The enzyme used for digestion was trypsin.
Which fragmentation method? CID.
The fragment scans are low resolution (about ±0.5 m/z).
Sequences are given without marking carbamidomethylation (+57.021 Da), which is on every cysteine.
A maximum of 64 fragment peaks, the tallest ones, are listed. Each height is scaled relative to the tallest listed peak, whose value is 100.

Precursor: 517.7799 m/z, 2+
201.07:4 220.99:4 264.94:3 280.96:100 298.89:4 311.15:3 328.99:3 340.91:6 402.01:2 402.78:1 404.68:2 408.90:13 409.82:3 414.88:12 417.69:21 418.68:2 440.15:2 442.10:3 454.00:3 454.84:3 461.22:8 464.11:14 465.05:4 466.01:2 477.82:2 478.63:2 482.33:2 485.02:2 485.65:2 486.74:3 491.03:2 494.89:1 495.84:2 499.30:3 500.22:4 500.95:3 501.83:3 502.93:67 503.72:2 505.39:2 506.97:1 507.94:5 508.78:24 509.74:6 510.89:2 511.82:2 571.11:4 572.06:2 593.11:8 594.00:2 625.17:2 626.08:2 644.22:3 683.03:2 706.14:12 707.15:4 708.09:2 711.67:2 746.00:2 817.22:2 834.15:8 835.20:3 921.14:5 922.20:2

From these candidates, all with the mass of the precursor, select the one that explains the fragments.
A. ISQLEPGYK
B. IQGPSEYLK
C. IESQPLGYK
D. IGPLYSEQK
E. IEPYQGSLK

The answer is A.

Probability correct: 98%
Annotation: 464.11 [y4] | 593.11 [y5] | 706.14 [y6] | 834.15 [y7] | 417.69 [y7^2] | 201.07 [b2] | 328.99 [b3] | 442.10 [b4] | 571.11 [b5] | 311.15 [b3-H2O] | 508.78 [precursor-H2O^2] | 465.05 [y4 isotope] | 572.06 [b5 isotope] | 594.00 [y5 isotope] | 835.20 [y7 isotope]